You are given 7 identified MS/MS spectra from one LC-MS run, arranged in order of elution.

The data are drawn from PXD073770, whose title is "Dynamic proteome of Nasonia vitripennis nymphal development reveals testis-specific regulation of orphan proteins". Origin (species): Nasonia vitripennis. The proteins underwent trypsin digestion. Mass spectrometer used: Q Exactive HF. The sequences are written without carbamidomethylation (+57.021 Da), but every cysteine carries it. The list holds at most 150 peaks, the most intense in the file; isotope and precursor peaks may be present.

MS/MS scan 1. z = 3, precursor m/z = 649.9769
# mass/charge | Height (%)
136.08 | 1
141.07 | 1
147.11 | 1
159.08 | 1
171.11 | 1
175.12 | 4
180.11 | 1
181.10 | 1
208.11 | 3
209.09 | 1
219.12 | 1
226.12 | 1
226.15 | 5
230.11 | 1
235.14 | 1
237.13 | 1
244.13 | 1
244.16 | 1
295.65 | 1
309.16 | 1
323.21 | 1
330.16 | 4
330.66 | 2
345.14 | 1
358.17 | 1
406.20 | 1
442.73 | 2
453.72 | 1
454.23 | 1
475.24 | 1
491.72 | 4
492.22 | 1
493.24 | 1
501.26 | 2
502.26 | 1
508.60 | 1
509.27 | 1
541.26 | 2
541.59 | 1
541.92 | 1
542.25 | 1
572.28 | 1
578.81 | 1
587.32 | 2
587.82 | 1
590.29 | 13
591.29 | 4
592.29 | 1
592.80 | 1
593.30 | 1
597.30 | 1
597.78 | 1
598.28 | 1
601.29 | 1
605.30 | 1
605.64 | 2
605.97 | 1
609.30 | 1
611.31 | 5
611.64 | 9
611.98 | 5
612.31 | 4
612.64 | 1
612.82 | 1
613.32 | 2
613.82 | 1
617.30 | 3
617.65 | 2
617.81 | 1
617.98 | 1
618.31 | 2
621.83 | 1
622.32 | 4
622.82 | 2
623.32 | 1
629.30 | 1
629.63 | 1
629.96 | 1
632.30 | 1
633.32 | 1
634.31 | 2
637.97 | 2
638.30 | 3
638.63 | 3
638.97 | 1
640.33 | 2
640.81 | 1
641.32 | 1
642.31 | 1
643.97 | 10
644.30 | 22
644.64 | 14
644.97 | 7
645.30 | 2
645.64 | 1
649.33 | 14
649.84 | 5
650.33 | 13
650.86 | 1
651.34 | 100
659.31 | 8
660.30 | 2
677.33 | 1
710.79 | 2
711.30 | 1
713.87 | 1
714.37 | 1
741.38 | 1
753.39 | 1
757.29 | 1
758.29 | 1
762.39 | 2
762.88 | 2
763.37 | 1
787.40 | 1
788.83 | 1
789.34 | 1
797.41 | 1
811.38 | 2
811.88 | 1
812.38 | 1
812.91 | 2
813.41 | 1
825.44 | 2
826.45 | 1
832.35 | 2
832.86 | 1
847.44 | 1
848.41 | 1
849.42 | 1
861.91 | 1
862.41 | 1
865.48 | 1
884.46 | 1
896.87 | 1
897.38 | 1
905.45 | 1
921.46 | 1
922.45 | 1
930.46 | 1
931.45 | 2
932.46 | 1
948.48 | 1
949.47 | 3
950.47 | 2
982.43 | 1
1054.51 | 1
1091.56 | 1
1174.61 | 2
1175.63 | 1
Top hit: QPTPPKSETPKS[Phospho]PSGSSR
Assignment confidence: 99%
Mods: phosphorylation on S12
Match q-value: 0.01
What each peak is: 644.30 parent-NH3³⁺ | 644.64 parent-NH3³⁺ isotope | 590.29 y6 | 643.97 parent-H2O³⁺ | 659.31 y7-H3PO4 | 644.97 parent-NH3³⁺ 2nd isotope | 226.15 internal PK | 330.16 y7-H3PO4²⁺ | 591.29 y6 isotope | 175.12 y1 | 491.72 y9²⁺ | 949.47 b9-NH3 | 208.11 b2-H2O | 640.33 internal PPKSET | 645.30 parent-NH3³⁺ 3rd isotope | 811.38 y15²⁺ | 762.39 y15-H3PO4²⁺ | 812.91 y16-H3PO4²⁺ | 541.26 y15³⁺ | 587.32 b11-H2O²⁺ | 1174.61 b11-NH3 | 442.73 y9-H3PO4²⁺ | 950.47 b9-NH3 isotope | 330.66 y7-H3PO4²⁺ isotope | 492.22 y9²⁺ isotope | 811.88 y15²⁺ isotope | 862.41 y16²⁺ isotope | 323.21 internal PPK | 948.48 b9-H2O | 757.29 y7 | 592.29 y6 2nd isotope | 587.82 b11-H2O²⁺ isotope | 848.41 b8-NH3 | 406.20 y4 | 493.24 y5 | 601.29 y12-H3PO4²⁺ | 812.38 y15²⁺ 2nd isotope | 861.91 y16²⁺ | 541.59 y15³⁺ isotope | 542.25 y10²⁺ | 226.12 b2 | 982.43 y9 | 309.16 b3-H2O | 1175.63 b11-NH3 isotope | 295.65 y6²⁺ | 541.92 y15³⁺ 2nd isotope | 813.41 y16-H3PO4²⁺ isotope | 572.28 y6-H2O | 884.46 y9-H3PO4 | 847.44 b8-H2O | 714.37 y14-H3PO4²⁺ isotope | 849.42 b8-NH3 isotope | 758.29 y7 isotope | 209.09 b2-NH3 | 713.87 y14-H3PO4²⁺ | 787.40 y8-H3PO4 | 475.24 b9-NH3²⁺

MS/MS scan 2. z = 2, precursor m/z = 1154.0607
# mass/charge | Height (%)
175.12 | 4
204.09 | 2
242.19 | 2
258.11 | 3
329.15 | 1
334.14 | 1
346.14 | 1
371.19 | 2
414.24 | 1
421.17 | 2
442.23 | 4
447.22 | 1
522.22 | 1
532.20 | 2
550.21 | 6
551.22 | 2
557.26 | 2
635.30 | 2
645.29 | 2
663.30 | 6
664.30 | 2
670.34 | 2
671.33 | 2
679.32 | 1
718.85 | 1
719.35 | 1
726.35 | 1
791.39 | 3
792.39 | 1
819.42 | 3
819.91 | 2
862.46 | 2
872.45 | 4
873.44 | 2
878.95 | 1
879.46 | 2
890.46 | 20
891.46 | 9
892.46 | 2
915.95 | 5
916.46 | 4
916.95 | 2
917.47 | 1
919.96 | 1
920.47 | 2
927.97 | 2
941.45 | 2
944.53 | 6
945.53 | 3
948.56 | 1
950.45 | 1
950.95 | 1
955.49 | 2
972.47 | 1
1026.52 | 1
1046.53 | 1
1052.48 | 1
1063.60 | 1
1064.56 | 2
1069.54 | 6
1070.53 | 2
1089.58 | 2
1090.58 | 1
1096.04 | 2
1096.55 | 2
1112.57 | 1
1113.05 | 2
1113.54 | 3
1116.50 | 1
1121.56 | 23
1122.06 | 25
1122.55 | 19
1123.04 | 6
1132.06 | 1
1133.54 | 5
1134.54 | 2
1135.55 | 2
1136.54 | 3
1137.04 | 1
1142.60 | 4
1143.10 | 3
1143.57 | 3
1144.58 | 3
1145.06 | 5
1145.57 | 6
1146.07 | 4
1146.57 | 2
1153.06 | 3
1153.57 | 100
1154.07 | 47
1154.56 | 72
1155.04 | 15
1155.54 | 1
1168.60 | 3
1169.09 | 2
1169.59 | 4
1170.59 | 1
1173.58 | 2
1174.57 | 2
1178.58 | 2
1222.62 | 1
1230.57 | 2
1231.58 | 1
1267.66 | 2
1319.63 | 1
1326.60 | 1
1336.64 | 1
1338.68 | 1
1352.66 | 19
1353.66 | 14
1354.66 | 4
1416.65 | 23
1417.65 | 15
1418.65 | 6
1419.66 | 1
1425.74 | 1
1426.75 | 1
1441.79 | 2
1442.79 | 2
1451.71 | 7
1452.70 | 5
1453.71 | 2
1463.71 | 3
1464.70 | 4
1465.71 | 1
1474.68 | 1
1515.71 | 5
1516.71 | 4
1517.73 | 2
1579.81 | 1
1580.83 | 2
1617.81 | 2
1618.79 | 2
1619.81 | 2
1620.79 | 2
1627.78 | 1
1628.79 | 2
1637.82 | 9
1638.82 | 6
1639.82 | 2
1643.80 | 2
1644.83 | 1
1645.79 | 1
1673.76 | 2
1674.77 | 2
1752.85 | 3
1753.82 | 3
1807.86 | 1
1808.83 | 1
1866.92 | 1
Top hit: DTFGELKVPADKYYGAQTM[Oxidation]R as its M+1 isotope
Assignment confidence: 99%
Mods: oxidation on M19
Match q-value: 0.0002
What each peak is: 1122.06 parent-CH4SO²⁺ isotope | 1121.56 parent-CH4SO²⁺ | 1416.65 y12 | 890.46 b8 | 1352.66 y12-CH4SO | 1122.55 parent-CH4SO²⁺ 2nd isotope | 1417.65 y12 isotope | 1353.66 y12-CH4SO isotope | 891.46 b8 isotope | 550.21 b5 | 1418.65 y12 2nd isotope | 663.30 b6 | 1069.54 y9-CH4SO | 1133.54 y9 | 1515.71 y13 | 1354.66 y12-CH4SO 2nd isotope | 175.12 y1 | 872.45 b8-H2O | 1516.71 y13 isotope | 791.39 b7 | 1173.58 b11 | 1134.54 y9 isotope | 532.20 b5-H2O | 1643.80 y14 | 1135.55 y9 2nd isotope | 873.44 b8-NH3 | 645.29 b6-H2O | 1517.73 y13 2nd isotope | 664.30 b6 isotope | 1096.55 y19²⁺ isotope | 1230.57 y10-H2O | 892.46 b8 2nd isotope | 941.45 y8-CH4SO | 1174.57 b11 isotope | 1096.04 y19²⁺ | 1628.79 b14 isotope | 1580.83 y14-CH4SO isotope | 421.17 b4 | 551.22 b5 isotope | 635.30 a6 | 346.14 b3-H2O | 1627.78 b14 | 1579.81 y14-CH4SO | 334.14 internal FGE | 878.95 y15²⁺ | 1231.58 y10-H2O isotope | 679.32 y6 | 1116.50 y9-NH3 | 1419.66 y12 3rd isotope | 522.22 a5

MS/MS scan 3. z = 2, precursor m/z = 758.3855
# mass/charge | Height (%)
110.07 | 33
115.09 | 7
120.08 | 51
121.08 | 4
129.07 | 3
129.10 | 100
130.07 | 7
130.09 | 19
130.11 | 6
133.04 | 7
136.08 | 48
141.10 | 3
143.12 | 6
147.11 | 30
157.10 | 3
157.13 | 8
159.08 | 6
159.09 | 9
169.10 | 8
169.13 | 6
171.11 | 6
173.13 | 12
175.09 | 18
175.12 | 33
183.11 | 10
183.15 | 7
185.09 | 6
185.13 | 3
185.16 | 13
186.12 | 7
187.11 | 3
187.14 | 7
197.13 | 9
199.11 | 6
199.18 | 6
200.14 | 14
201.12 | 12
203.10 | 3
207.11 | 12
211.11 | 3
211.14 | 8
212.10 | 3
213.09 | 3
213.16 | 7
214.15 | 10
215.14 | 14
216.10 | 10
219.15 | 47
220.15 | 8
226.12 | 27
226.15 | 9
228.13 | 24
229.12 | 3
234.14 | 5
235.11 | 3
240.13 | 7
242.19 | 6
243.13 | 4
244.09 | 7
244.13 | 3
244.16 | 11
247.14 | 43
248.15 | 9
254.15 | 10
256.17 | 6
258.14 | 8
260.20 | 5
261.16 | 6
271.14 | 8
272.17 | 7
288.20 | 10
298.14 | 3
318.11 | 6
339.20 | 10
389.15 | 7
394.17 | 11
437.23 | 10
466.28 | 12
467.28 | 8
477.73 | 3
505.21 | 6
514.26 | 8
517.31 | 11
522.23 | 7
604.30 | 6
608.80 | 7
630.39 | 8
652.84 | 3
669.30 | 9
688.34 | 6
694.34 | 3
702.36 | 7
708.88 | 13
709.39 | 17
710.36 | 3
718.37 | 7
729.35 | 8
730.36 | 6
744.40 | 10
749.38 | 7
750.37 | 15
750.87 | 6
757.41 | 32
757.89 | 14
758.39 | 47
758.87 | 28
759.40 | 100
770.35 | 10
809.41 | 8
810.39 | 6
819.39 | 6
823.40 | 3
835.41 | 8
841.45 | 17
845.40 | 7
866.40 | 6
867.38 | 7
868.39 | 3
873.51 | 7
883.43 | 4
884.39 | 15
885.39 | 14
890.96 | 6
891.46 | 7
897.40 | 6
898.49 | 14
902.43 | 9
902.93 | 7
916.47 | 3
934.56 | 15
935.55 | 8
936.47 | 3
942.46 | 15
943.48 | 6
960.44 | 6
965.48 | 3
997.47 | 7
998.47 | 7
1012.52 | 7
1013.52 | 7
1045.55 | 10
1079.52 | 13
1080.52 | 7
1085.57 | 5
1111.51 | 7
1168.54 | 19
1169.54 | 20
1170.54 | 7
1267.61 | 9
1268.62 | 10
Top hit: VFVGNLNTFQCSK as its M+2 isotope
Assignment confidence: 99%
Mods: only the fixed ones
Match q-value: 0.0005
What each peak is: 129.10 y1-H2O | 120.08 immonium F | 219.15 a2 | 247.14 b2 | 147.11 y1 | 1169.54 y10 isotope | 1168.54 y10 | 130.09 y1-NH3 | 884.39 y7 | 885.39 y7 isotope | 394.17 y3 | 1268.62 y11 isotope | 770.35 y6 | 744.40 b7 | 248.15 b2 isotope | 669.30 y5 | 1267.61 y11 | 271.14 internal VGN | 220.15 a2 isotope | 997.47 y8 | 1111.51 y9 | 133.04 immonium C(cam) | 998.47 y8 isotope | 522.23 y4 | 1170.54 y10 2nd isotope | 130.11 y1-H2O isotope | 505.21 y4-NH3 | 234.14 y2 | 121.08 immonium F isotope

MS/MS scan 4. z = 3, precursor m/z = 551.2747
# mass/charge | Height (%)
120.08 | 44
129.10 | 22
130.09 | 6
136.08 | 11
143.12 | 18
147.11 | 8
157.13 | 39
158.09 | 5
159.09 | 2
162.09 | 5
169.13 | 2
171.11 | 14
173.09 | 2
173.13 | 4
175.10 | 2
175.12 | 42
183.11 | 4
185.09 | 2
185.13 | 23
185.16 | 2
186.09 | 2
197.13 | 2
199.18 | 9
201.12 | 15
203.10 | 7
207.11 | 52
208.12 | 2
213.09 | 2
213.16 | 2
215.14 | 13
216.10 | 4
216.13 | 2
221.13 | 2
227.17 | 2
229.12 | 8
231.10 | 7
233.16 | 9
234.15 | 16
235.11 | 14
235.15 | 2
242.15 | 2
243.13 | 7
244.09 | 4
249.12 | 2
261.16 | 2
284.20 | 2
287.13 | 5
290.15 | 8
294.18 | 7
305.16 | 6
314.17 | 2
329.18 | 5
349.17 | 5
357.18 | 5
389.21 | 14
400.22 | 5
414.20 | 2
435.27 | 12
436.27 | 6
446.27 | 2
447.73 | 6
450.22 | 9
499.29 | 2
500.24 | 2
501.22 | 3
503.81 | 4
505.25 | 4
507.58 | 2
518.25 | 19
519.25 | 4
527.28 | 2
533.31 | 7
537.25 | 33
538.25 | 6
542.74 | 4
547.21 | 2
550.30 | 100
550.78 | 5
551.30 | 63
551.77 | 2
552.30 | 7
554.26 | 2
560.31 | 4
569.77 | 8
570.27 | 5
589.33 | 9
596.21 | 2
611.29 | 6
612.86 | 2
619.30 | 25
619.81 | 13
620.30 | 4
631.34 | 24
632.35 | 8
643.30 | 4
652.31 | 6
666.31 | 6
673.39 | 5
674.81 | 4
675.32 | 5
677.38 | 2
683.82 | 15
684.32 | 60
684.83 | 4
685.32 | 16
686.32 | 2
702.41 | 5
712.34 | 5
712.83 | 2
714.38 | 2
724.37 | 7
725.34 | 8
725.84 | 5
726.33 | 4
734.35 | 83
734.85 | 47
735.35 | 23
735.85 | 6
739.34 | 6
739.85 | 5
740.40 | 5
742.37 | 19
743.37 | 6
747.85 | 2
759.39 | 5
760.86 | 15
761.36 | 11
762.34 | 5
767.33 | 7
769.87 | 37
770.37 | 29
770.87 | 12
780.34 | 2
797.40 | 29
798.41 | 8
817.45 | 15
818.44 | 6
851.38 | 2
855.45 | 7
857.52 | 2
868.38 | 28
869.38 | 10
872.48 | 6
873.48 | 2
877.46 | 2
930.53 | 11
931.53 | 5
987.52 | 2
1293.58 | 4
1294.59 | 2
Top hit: LATEVEDLQLEVDR with a sodium ion in place of a proton (+21.982 Da) (unlocalised)
Assignment confidence: 90%
What each peak is: 734.35 y12²⁺ | 734.85 y12²⁺ isotope | 175.12 y1 | 157.13 a2 | 769.87 y13²⁺ | 770.37 y13²⁺ isotope | 619.30 y10²⁺ | 631.34 y5 | 735.35 y12²⁺ 2nd isotope | 185.13 b2 | 518.25 y4 | 742.37 y6-NH3 | 760.86 y13-H2O²⁺ | 683.82 y11²⁺ | 389.21 y3 | 619.81 y10²⁺ isotope | 770.87 y13²⁺ 2nd isotope | 761.36 y13-H2O²⁺ isotope | 725.34 y12-H2O²⁺ | 569.77 y9²⁺ | 290.15 y2 | 855.45 y7-NH3 | 735.85 y12²⁺ 3rd isotope | 743.37 y6-NH3 isotope | 872.48 y7 | 675.32 y11-NH3²⁺ | 570.27 y9²⁺ isotope | 158.09 y1-NH3 | 759.39 y6 | 519.25 y4 isotope | 674.81 y11-H2O²⁺ | 505.25 y8²⁺ | 501.22 y4-NH3 | 780.34 b7 | 873.48 y7 isotope | 500.24 y4-H2O

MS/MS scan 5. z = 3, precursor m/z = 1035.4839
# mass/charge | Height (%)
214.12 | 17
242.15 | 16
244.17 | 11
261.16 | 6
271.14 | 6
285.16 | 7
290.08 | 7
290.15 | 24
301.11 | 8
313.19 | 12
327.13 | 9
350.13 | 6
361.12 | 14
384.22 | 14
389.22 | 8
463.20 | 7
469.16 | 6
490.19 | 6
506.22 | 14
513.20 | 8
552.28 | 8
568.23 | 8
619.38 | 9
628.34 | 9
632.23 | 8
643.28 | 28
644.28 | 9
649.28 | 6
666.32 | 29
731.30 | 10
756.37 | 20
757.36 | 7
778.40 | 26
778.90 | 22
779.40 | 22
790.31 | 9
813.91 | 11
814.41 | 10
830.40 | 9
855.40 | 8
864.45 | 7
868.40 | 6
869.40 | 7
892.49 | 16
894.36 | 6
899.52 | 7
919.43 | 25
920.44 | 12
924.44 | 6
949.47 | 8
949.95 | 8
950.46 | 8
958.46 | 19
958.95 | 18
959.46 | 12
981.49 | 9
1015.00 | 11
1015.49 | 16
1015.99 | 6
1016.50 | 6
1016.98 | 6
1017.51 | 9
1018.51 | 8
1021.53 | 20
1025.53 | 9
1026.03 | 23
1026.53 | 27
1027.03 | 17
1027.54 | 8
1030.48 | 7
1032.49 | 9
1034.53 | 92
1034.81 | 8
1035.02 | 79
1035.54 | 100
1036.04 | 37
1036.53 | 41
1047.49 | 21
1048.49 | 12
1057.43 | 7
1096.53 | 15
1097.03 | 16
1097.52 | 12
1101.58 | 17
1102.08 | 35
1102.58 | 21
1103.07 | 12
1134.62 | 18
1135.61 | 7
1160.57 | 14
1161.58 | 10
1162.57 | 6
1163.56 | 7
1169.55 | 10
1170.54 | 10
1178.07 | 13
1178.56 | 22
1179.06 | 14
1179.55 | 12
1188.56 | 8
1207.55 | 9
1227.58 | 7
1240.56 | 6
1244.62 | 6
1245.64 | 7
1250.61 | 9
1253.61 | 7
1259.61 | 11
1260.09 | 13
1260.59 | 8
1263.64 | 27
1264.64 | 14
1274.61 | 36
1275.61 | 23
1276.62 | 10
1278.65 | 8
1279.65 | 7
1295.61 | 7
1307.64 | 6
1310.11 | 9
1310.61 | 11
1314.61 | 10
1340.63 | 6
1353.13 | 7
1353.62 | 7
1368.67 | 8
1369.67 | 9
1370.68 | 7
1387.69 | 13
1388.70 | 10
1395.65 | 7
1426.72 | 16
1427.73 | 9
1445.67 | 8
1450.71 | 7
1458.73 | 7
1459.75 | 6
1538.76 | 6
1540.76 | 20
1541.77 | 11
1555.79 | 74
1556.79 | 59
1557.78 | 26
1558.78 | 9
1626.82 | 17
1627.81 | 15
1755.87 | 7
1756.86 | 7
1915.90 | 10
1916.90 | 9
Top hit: VNGQDAYYYICEAPAINLQYLHTDDR as its M+2 isotope
Assignment confidence: 95%
Next best: VNGQ[Deamidated]DAYYYICEAPAINLQYLHTDDR as its M+1 isotope 5%
A deamidated peptide is hard to tell from a heavier isotope of the unmodified one.
Mods: only the fixed ones
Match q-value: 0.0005
What each peak is under the best match: 1555.79 y13 | 1556.79 y13 isotope | 1274.61 y10 | 643.28 y5 | 778.40 y13²⁺ | 1557.78 y13 2nd isotope | 919.43 y7 | 290.15 y2 | 1275.61 y10 isotope | 779.40 y13²⁺ 2nd isotope | 778.90 y13²⁺ isotope | 1047.49 y8 | 756.37 y6 | 958.46 y16²⁺ | 958.95 y16²⁺ isotope | 214.12 b2 | 1626.82 y14 | 242.15 internal LQ | 1015.49 y17²⁺ isotope | 1097.03 y18²⁺ isotope | 1627.81 y14 isotope | 1096.53 y18²⁺ | 1160.57 y9 | 361.12 internal CEA | 506.22 y4 | 1387.69 y11 | 1178.07 y19²⁺ | 1048.49 y8 isotope | 920.44 y7 isotope | 1097.52 y18²⁺ 2nd isotope | 959.46 y16²⁺ 2nd isotope | 1259.61 y20²⁺ | 1015.00 y17²⁺ | 813.91 y14²⁺ | 1161.58 y9 isotope | 1388.70 y11 isotope | 1915.90 y16 | 1169.55 b10-H2O | 1276.62 y10 2nd isotope | 1170.54 b10-H2O isotope | 731.30 b7-NH3 | 814.41 y14²⁺ isotope | 1250.61 y20-H2O²⁺ | 644.28 y5 isotope | 1369.67 y11-H2O | 1558.78 y13 3rd isotope | 327.13 internal YY | 1916.90 y16 isotope | 949.95 y16-NH3²⁺ | 301.11 internal GQD | 950.46 y16-NH3²⁺ isotope | 568.23 b6-NH3 | 513.20 internal DAYY | 757.36 y6 isotope | 1755.87 y15 | 1458.73 y12 | 1756.86 y15 isotope | 290.08 internal CE | 1370.68 y11-H2O isotope | 1057.43 b9-NH3 | 1016.50 y17²⁺ 3rd isotope | 894.36 b8-NH3 | 1015.99 y17²⁺ 2nd isotope | 1340.63 b23-H2O²⁺ | 1538.76 y13-NH3 | 350.13 internal DAY | 271.14 b3

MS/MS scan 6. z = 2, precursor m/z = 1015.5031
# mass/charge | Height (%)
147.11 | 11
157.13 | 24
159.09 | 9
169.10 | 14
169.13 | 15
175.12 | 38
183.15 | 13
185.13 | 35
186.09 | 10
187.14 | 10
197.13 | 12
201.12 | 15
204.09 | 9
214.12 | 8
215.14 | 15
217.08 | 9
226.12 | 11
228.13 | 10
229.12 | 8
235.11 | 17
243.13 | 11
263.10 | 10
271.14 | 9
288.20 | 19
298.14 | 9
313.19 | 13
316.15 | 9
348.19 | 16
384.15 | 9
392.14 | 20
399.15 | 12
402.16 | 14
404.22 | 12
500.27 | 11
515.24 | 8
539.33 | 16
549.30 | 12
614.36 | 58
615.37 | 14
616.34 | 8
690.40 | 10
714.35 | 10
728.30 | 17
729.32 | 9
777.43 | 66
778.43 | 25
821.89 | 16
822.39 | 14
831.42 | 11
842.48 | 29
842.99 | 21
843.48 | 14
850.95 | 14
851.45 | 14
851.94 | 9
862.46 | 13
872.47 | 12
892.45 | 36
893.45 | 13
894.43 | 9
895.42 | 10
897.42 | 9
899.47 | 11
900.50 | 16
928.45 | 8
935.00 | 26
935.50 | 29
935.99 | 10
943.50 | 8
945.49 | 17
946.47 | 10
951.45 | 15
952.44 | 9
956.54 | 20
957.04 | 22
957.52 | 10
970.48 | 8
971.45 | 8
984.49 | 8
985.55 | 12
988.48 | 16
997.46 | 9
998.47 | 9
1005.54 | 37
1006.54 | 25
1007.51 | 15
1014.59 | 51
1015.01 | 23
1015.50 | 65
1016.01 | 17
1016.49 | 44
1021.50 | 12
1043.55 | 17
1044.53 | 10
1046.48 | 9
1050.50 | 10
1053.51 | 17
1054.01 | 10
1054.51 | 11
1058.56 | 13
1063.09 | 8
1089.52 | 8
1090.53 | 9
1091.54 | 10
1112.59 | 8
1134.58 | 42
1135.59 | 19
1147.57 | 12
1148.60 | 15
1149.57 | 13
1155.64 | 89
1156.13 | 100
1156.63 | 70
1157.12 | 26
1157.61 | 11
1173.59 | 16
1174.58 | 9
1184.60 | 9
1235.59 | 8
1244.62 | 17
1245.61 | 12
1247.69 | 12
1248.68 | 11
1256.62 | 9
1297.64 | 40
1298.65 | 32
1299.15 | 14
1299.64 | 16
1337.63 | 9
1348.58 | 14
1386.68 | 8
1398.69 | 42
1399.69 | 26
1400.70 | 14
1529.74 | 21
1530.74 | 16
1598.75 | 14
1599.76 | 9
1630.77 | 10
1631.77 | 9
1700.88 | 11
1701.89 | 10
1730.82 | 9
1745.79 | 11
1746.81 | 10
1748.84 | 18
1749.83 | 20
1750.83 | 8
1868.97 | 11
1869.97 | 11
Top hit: ALVDTMTYEIDYPITQR as its M+1 isotope
Assignment confidence: 99%
Mods: none
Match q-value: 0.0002
What each peak is: 777.43 y6 | 614.36 y5 | 1134.58 y9 | 1398.69 y11 | 1297.64 y10 | 175.12 y1 | 1005.54 y8 | 892.45 y7 | 185.13 b2 | 1298.65 y10 isotope | 1399.69 y11 isotope | 1006.54 y8 isotope | 778.43 y6 isotope | 157.13 a2 | 1529.74 y12 | 1135.59 y9 isotope | 1530.74 y12 isotope | 1299.64 y10 2nd isotope | 615.37 y5 isotope | 1400.70 y11 2nd isotope | 893.45 y7 isotope | 404.22 y3 | 1745.79 y14 | 500.27 b5 | 714.35 b7-H2O | 1746.81 y14 isotope | 895.42 b8 | 1630.77 y13 | 298.14 internal VDT-H2O | 1631.77 y13 isotope | 316.15 internal VDT | 970.48 y16-H2O²⁺

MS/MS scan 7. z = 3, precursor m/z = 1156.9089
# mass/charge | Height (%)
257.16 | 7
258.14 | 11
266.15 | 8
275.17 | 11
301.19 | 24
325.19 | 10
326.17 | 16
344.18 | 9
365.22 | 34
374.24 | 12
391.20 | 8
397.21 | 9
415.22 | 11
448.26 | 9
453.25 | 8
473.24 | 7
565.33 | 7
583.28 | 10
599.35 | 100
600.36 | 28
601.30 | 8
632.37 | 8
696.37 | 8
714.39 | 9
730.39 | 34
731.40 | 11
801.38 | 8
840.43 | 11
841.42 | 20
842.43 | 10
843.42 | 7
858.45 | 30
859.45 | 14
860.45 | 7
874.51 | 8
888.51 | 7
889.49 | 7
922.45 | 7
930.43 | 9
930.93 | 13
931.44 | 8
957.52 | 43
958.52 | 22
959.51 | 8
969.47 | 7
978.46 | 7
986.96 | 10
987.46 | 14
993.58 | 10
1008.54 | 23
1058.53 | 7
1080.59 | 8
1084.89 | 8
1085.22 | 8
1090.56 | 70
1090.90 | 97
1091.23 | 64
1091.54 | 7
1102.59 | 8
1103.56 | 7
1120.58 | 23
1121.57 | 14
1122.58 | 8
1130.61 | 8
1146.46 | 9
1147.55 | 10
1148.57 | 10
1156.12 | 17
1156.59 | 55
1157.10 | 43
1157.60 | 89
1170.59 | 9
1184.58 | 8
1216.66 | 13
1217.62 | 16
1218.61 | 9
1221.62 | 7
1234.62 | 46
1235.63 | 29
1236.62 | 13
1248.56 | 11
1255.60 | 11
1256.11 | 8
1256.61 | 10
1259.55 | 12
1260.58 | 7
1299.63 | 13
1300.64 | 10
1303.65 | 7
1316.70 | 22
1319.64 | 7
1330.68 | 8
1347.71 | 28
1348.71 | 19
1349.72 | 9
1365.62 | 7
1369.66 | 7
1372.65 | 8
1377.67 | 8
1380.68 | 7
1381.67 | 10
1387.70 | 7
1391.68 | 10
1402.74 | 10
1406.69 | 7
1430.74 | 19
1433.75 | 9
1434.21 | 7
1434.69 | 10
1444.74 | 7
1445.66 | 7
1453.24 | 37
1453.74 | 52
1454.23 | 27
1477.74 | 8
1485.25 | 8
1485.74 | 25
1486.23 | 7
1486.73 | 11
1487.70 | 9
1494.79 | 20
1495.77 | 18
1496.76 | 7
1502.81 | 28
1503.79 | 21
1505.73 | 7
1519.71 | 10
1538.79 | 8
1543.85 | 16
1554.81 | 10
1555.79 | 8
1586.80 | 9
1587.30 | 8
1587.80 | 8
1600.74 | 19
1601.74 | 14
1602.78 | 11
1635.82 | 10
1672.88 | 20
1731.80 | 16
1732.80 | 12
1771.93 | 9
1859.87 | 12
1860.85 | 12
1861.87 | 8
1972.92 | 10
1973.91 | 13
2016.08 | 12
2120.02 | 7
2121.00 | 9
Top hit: ETLAWLEGNREWDMQLFLNYVQMPQVQK as its M+2 isotope
Assignment confidence: 98%
Mods: none
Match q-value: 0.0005
What each peak is: 599.35 y5 | 1234.62 y10 | 957.52 y8 | 730.39 y6 | 858.45 y7 | 1235.63 y10 isotope | 600.36 y5 isotope | 1347.71 y11 | 1485.74 b12 | 1120.58 y9 | 958.52 y8 isotope | 1494.79 y12 | 841.42 y7-NH3 | 1600.74 b13 | 1348.71 y11 isotope | 1217.62 y10-NH3 | 326.17 b3-H2O | 1731.80 b14 | 987.46 b16²⁺ isotope | 1601.74 b13 isotope | 859.45 y7 isotope | 930.93 b15²⁺ isotope | 1299.63 b11 | 1973.91 b16 isotope | 374.24 y3 | 1859.87 b15 | 1732.80 b14 isotope | 415.22 b4 | 1255.60 b20²⁺ | 275.17 y2 | 258.14 y2-NH3 | 731.40 y6 isotope | 842.43 y7-NH3 isotope | 1256.61 b20²⁺ 2nd isotope | 1972.92 b16 | 325.19 internal PQV | 583.28 b5-H2O | 986.96 b16²⁺ | 1300.64 b11 isotope | 1170.59 b10 | 397.21 b4-H2O | 714.39 b6 | 344.18 b3 | 930.43 b15²⁺ | 1477.74 y12-NH3 | 696.37 b6-H2O | 453.25 internal PQVQ | 1330.68 y11-NH3 | 391.20 internal LNY | 601.30 b5 | 1256.11 b20²⁺ isotope | 843.42 b7 | 1103.56 y9-NH3 | 1303.65 y21-H2O²⁺ | 978.46 b16-NH3²⁺ | 2120.02 b17 | 257.16 y2-H2O